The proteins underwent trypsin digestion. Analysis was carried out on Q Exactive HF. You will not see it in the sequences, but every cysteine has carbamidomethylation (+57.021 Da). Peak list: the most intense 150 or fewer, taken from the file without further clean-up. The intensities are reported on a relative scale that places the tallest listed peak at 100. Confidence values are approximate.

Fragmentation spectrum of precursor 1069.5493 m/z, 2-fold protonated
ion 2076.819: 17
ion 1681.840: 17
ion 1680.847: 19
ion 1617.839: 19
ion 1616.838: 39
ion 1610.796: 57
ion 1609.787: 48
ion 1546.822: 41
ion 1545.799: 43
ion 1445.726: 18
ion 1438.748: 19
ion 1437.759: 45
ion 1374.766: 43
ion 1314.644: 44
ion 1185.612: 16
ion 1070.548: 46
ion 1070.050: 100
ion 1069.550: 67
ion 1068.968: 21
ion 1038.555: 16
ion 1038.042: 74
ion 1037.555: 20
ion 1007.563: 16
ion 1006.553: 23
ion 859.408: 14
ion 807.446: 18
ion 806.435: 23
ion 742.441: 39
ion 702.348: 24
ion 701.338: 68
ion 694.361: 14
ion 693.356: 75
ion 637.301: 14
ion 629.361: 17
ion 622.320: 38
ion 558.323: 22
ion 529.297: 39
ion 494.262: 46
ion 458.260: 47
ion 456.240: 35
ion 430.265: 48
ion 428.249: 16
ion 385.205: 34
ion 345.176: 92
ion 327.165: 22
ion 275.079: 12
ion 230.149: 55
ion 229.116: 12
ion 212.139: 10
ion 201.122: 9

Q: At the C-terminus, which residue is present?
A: Lysine [K].

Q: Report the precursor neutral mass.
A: 2137.084 Da, which is the difference m/z − 1.00728 multiplied by 2.

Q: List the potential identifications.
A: TKDIAGDGTTTATVLAQSM[Oxidation]IK (prob. 0.99)

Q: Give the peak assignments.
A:
494.262 y4
622.320 y5
693.356 y6
806.435 y7
1006.553 y9
1437.759 y14
1609.787 y16
1680.847 y17
230.149 b2
345.176 b3
458.260 b4
529.297 b5
701.338 b7
859.408 b9
1445.726 b15
558.323 y5-CH4SO
629.361 y6-CH4SO
742.441 y7-CH4SO
1545.799 y16-CH4SO
1616.838 y17-CH4SO
212.139 b2-H2O
327.165 b3-H2O
1314.644 b14-H2O
430.265 a4
1037.555 precursor-CH4SO^2
1069.550 precursor^2
201.122 internal TV
229.116 internal DI
428.249 internal KDIA
694.361 y6 M+1
807.446 y7 M+1
1007.563 y9 M+1
1070.050 precursor^2 M+1
1070.548 precursor^2 M+2
1610.796 y16 M+1
1617.839 y17-CH4SO M+1
1681.840 y17 M+1

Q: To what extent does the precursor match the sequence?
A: A theoretical m/z of 1069.5541 puts the error at -4.5 ppm.

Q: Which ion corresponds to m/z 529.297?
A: m/z 529.297 corresponds to b5, i.e. the first 5 residues (TKDIA), charge 1+.

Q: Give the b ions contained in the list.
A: b2, b3, b4, b5, b7, b9 and b15.

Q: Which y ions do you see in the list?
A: y4, y5, y6, y7, y9, y14, y16 and y17.